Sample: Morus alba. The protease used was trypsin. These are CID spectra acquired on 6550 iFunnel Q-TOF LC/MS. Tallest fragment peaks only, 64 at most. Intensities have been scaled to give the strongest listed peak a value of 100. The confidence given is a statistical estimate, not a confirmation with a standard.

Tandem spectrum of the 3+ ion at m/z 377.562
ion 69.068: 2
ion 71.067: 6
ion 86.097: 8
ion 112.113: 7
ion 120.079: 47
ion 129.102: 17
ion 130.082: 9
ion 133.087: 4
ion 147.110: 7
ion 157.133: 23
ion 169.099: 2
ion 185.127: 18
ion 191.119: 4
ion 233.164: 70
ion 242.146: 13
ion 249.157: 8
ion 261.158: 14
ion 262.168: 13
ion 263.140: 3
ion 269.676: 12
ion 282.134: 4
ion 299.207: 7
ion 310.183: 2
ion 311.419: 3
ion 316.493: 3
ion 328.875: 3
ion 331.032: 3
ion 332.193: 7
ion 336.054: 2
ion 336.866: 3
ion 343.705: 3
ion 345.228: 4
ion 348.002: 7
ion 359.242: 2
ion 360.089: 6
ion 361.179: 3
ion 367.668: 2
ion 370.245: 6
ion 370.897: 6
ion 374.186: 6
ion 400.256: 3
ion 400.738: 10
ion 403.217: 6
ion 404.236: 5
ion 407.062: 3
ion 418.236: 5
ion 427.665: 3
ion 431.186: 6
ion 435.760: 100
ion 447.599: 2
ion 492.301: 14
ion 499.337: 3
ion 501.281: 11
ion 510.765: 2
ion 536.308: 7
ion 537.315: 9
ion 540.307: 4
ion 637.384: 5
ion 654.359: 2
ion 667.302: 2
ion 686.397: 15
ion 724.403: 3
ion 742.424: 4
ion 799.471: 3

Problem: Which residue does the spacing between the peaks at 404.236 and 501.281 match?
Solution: The gap equals 97.045 and corresponds to proline (P), which has a residue mass of 97.053.

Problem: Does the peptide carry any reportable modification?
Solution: No, there is none to report.

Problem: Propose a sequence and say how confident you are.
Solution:
1) FLALGKPAWK - almost certain

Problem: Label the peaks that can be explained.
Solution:
86.097 → immonium L/I
120.079 → immonium F
129.102 → y(1)-H2O
147.110 → y(1)
157.133 → int(LA-CO)
185.127 → int(LA)
233.164 → a(2)
242.146 → int(ALG)
261.158 → b(2)
299.207 → int(LGK)
332.193 → b(3)
343.705 → y(6)++
370.245 → int(ALGK)
404.236 → y(3)
435.760 → y(8)++
492.301 → y(9)++
501.281 → y(4)
686.397 → y(6)
799.471 → y(7)

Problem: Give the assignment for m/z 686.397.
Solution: m/z 686.397 = y(6); the last 6 residues (GKPAWK), charge 1+.